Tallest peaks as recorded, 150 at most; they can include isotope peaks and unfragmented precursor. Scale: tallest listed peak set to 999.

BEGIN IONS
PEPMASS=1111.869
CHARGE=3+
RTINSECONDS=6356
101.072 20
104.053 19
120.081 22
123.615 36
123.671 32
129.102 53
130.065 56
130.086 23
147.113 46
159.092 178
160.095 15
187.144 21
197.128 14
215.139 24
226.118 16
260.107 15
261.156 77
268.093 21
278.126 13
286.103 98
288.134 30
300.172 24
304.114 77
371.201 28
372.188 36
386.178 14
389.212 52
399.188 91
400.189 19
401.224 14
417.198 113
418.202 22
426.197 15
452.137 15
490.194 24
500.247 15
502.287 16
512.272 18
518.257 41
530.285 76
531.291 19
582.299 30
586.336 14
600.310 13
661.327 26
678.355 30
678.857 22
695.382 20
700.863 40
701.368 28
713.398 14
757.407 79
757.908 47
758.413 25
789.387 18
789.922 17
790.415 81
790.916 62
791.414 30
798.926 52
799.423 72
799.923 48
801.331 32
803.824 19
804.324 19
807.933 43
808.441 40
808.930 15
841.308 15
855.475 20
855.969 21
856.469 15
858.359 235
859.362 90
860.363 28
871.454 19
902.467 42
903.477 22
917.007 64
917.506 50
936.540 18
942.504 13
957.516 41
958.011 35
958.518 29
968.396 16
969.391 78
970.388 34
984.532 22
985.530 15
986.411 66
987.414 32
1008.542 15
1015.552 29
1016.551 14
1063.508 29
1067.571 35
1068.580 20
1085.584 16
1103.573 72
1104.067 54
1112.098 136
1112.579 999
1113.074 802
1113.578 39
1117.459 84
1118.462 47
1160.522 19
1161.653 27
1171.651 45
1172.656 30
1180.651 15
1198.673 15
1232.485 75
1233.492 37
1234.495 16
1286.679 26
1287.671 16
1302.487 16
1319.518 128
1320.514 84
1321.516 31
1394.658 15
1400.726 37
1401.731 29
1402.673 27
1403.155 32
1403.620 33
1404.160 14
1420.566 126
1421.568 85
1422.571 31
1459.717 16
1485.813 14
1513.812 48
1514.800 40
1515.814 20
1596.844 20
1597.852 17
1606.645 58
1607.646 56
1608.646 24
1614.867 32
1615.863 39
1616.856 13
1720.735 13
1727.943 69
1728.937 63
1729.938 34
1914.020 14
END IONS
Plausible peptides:
1. DSTLIMQLLRDNLTLWTSDMQGD(-h2o)GEEQNK: medium, 65%
2. DSTLIMQLLRDNLTLWTSDMQGDGE(-h2o)EQNK: very low, 20%
Same sequence; the site is what is uncertain.
Species: Mus musculus | Precursor neutral mass: 3332.585 Da
Assignments (best match):
858.359	y8
159.092	W immonium
1319.518	y12
1420.566	y13
417.198	b4
286.103	b3-H2O
399.188	b4-H2O
859.362	y8 13C
1421.568	y13 13C
1320.514	y12 13C
1117.459	y10
757.407	b13 2+
969.391	y9-NH3
261.156	y2
304.114	b3
530.285	b5
1232.485	y11
799.423	b14-NH3 2+
1727.943	b15
986.411	y9
1728.937	b15 13C
1606.645	y14
1607.646	y14 13C
129.102	y1-H2O
389.212	y3
798.926	b14-H2O 2+
1513.812	b13
799.923	b14-NH3 2+ 13C
1118.462	y10 13C
757.908	b13 2+ 13C
147.113	y1
1171.651	b10
807.933	b14 2+
902.467	b8
957.516	b16 2+
518.257	y4
808.441	b14 2+ 13C
700.863	b12 2+
1615.863	b14 13C
1233.492	y11 13C
1400.726	b12
372.188	y3-NH3
958.011	b16 2+ 13C
970.388	y9-NH3 13C
1729.938	b15 13C2
987.414	y9 13C
1614.867	b14
801.331	y7
1422.571	y13 13C2
1321.516	y12 13C2
1172.656	b10 13C
288.134	int(WT)
958.518	b16 2+ 13C2
1015.552	b9
1401.731	b12 13C
860.363	y8 13C2
701.368	b12 2+ 13C
1286.679	b11
661.327	b6
758.413	b13 2+ 13C2
1608.646	y14 13C2
215.139	int(TL)
490.194	int(WTSD)
300.172	int(LW)
130.086	y1-NH3
418.202	b4 13C
903.477	b8 13C
187.144	int(TL-CO)
855.969	b15-H2O 2+ 13C
855.475	b15-H2O 2+
101.072	Q immonium
1596.844	b14-H2O
804.324	y14 2+ 13C
531.291	b5 13C
104.053	M immonium
803.824	y14 2+
400.189	b4-H2O 13C
512.272	b5-H2O
789.387	b7
1597.852	b14-H2O 13C
1234.495	y11 13C2
1302.487	y12-NH3
502.287	a5
968.396	y9-H2O
260.107	int(MQ)
500.247	y4-H2O
160.095	W immonium 13C
856.469	b15-H2O 2+ 13C2
386.178	int(RDN)
1914.020	b16
1485.813	a13
1016.551	b9 13C
197.128	int(TL-H2O)
586.336	b10 2+
1616.856	b14 13C2

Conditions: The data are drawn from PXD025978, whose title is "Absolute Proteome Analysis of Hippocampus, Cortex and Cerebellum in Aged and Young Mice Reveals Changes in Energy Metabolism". Sample species: Mus musculus. Label-free total protein approach proteomics comparing young (1 month) and aged (22 month) mouse brains. Hippocampus, frontal cortex and cerebellum from five animals per age group were analysed to assess age-related changes in energy metabolism and neurotransmission proteins. Experimental condition: strain: C57BL/10J; extract: SDS lysate, MED FASP LysC and trypsin digest. Digest: trypsin. How were the spectra acquired? On Q Exactive HF, using HCD.